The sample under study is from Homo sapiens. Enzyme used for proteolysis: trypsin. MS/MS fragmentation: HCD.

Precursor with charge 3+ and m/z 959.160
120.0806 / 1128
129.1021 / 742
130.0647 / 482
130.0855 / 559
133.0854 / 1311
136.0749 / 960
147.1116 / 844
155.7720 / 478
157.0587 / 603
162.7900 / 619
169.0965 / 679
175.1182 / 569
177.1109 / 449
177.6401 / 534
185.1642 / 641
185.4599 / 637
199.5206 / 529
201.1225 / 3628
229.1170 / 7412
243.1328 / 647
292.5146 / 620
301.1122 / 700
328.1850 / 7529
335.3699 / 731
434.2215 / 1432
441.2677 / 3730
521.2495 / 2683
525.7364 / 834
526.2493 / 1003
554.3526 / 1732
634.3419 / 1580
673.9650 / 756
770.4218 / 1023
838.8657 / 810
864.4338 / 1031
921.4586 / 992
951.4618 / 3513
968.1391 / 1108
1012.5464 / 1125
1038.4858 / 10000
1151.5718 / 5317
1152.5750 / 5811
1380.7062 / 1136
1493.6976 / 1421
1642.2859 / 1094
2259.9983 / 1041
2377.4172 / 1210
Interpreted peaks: y1 (147.1116) | y4 (434.2215) | y5 (521.2495) | y6 (634.3419) | y8 (864.4338) | y9 (951.4618) | y10 (1038.4858) | y11 (1151.5718) | b2 (229.1170) | b3 (328.1850) | b4 (441.2677) | b5 (554.3526) | b7 (770.4218) | b9 (1012.5464) | y1-H2O (129.1021) | y1-NH3 (130.0855) | y2-NH3 2+ (130.0647) | a2 (201.1225) | int EI (243.1328) | int AND (301.1122) | y11 isotope (1152.5750)
Ranking: {"DLVLLSEIEVAQANDIISSTEISSAEK at M+1": "low", "DLVLLSEIEVAQAN[Deamidated]DIISSTEISSAEK": "very low", "DLVLLSEIEVAQ[Deamidated]ANDIISSTEISSAEK": "very low"}
Protein: Microtubule-associated protein 4 (MAP4, P27816)
Taxon: Homo sapiens
Measured neutral mass: 2874.458 Da (M+1 peak)